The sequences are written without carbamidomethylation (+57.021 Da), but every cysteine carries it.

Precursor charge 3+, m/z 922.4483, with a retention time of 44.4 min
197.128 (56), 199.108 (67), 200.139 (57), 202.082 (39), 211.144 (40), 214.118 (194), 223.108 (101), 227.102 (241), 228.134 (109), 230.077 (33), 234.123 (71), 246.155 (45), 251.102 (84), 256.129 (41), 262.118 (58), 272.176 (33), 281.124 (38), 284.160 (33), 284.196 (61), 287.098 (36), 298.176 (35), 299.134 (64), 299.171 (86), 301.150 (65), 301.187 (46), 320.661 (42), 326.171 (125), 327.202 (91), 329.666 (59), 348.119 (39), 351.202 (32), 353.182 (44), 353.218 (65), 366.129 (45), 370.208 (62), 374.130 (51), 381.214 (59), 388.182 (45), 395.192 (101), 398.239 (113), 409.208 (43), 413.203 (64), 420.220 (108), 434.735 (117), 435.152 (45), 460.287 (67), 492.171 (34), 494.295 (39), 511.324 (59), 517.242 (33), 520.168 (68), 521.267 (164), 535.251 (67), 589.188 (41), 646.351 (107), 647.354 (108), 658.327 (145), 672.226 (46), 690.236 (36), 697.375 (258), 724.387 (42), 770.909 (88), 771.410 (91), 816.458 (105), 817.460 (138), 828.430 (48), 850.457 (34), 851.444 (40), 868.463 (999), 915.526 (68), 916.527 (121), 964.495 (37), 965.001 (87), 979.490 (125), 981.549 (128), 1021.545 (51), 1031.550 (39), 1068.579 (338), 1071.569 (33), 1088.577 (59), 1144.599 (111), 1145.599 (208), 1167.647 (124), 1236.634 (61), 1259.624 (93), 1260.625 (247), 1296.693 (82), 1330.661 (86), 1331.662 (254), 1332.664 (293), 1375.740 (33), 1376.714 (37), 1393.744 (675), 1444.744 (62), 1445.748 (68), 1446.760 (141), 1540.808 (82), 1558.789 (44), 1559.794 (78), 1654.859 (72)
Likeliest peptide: YSDNGSTLSSVNFPEVSLPLHTGTSR
Chance of being right: 99%
Modified residues: none
Calculated monoisotopic mass: 2764.3304 Da
Precursor mass error: -2.6 ppm
Explained intensity: 54%
Bond coverage: 16 of 25
Precursor neutral mass: 2764.323 Da
Fragment matches:
y4	420.220
y5 +T	521.267
y6 +H	658.327
y6(2+)	329.666
y7 +L	771.410
y8 +P	868.463
y8(2+)	434.735
y9 +L	981.549
y10 +S	1068.579
y11 +V	1167.647
y12 +E	1296.693
y13 +P	1393.744
y13(2+)	697.375
y14 +F	1540.808
y14(2+)	770.909
y15 +N	1654.859
y18(2+) +SSV	964.495
y20(2+) +TL	1071.569
b2 +YS	251.102
b3 +D	366.129
y6-18(2+)	320.661
y8-18	850.457
y8-17	851.444
y13-18	1375.740
y13-17	1376.714
b3-18	348.119
b5-17	520.168
a2	223.108
internal PE-28	199.108
internal DN-28	202.082
internal LP	211.144
internal VN	214.118
internal PE	227.102
internal DN	230.077
internal NF-28	234.123
internal NF	262.118
internal DNG	287.098
internal SLP	298.176
internal SVN	301.150
internal PEV	326.171
internal SDNG	374.130
internal SSVN	388.182
internal PEVS	413.203
Likely also present: AIVNLADGGDVGIGETLAR (2+), giving y2 246.155, b3 284.196, b4 398.239, y4 460.287, b5 511.324, y6 646.351, y8 816.458, y9 915.526, y12 1144.599, y13 1259.624, y14 1330.661

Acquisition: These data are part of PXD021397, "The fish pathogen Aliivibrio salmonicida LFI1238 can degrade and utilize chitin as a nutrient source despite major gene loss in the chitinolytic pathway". The specimen is from Aliivibrio salmonicida LFI1238. The sample: strain: LFI1238; medium: minimal medium with 1% beta-chitin as sole carbon source; time: mid-exponential phase. Proteolysis was carried out with trypsin. Instrument: Q Exactive; fragmentation: HCD.